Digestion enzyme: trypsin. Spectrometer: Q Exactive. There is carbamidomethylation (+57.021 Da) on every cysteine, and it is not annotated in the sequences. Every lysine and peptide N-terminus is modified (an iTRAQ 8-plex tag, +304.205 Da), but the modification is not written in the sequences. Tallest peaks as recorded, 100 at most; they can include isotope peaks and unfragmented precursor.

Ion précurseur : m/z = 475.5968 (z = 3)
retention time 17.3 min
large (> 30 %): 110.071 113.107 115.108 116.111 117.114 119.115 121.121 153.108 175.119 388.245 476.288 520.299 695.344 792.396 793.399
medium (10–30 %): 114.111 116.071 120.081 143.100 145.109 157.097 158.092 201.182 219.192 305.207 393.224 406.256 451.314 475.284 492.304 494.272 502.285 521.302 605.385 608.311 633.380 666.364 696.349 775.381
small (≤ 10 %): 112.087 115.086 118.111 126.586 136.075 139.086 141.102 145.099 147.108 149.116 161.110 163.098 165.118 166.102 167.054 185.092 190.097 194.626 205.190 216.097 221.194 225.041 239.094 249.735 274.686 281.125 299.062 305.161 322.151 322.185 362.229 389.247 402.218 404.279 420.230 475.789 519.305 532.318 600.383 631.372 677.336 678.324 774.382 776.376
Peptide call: TNLPSNTAFR (99%)
PTMs: only the fixed ones
Molecular formula: C55[13C]7H101N18[15N]O19
Mass error: -2.8 ppm
Bonds covered: 9 of 9
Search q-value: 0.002
Precursor neutral mass: 1423.769 Da
Matched peaks: imm(R-NH3) = 112.087, tag reporter = 113.107, tag reporter = 114.111, tag reporter = 115.108, tag reporter = 116.111, tag reporter = 117.114, tag reporter = 118.111, tag reporter = 119.115, tag reporter = 121.121, int PS-CO = 157.097, y1-NH3 = 158.092, y1 = 175.119, int PS = 185.092, int NT = 216.097, y2-NH3 = 305.161, y2 = 322.185, y3 = 393.224, b1 = 406.256, a2 = 492.304, y4 = 494.272, b2-H2O = 502.285, b2 = 520.299, b2 isotope = 521.302, a3 = 605.385, y5 = 608.311, b3 = 633.380, y6-H2O = 677.336, y6-NH3 = 678.324, y6 = 695.344, y6 isotope = 696.349, y7-H2O = 774.382, y7-NH3 = 775.381, y7 = 792.396, y7 isotope = 793.399